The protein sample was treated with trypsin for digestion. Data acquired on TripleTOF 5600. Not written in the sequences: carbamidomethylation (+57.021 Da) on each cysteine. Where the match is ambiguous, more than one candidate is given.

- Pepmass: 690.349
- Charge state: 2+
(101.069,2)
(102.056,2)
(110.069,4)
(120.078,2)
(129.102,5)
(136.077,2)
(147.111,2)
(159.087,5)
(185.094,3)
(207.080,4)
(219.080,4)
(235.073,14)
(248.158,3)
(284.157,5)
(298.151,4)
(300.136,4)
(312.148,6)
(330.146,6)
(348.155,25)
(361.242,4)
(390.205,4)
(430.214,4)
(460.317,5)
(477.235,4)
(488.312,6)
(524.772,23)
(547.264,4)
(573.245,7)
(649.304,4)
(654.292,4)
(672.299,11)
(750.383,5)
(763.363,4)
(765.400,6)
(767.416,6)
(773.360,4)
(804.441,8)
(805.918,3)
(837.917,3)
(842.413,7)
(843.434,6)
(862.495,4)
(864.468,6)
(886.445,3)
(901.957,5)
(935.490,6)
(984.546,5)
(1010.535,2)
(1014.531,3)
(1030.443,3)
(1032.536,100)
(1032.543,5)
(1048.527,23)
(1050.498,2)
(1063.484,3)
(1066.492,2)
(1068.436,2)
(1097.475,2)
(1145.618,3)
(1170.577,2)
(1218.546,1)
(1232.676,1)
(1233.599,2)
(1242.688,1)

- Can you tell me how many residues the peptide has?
  Peptide length = 13 residues.

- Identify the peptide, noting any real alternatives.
  M(ox)SIPMDGTAVITK
Confidence: near certain

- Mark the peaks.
  129.102 → y1-H2O+
147.111 → y1+
207.080 → a2+
235.073 → b2+
248.158 → y2+
284.157 → b3-CH4SO+
330.146 → b3-H2O+
348.155 → b3+
361.242 → y3+
460.317 → y4+
804.441 → y8+
935.490 → y9+
1014.531 → y10-H2O+
1032.536 → y10+
1145.618 → y11+
1233.599 → b12+

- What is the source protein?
  Calicin (CCIN, F1ST87), residues 409 to 421.